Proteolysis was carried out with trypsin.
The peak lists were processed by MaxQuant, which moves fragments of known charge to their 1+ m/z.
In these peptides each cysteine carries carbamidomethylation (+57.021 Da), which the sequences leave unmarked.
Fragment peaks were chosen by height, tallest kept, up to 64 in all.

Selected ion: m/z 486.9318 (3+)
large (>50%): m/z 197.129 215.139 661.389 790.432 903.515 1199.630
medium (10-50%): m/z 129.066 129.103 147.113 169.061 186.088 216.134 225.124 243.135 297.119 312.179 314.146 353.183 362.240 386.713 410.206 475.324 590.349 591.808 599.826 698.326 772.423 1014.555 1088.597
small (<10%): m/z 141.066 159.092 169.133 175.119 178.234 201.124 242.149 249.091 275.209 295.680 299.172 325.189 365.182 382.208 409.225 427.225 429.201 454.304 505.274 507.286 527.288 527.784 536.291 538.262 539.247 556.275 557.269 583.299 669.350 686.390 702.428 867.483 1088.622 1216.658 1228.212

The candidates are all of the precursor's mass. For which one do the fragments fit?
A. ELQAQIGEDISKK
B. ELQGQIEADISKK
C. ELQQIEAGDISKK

The answer is B, ELQGQIEADISKK. How many b and y ions does each candidate match? 9 for A, 13 for B and 9 for C.

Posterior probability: 99%
Peak assignments: 790.432 -> y7 | 903.515 -> y8 | 661.389 -> y6 | 1199.630 -> y11-NH3 | 215.139 -> a2 | 186.088 -> QG internal | 1088.597 -> y10 | 590.349 -> y5 | 475.324 -> y4 | 225.124 -> b2-H2O | 362.240 -> y3 | 353.183 -> b3-H2O | 1014.555 -> y9-NH3 | 772.423 -> y7-H2O | 599.826 -> y11-H2O++ | 129.103 -> y1-H2O | 216.134 -> SK internal | 386.713 -> y7-H2O++ | 410.206 -> b4-H2O | 147.113 -> y1 | 243.135 -> b2 | 314.146 -> QGQ internal | 275.209 -> y2 | 538.262 -> b5-H2O | 242.149 -> LQ internal | 1216.658 -> y11 | 507.286 -> y9-H2O++ | 295.680 -> y5++ | 539.247 -> b5-NH3 | 556.275 -> b5 | 299.172 -> LQG internal | 429.201 -> IEAD internal | 201.124 -> IS internal | 536.291 -> y10-NH3++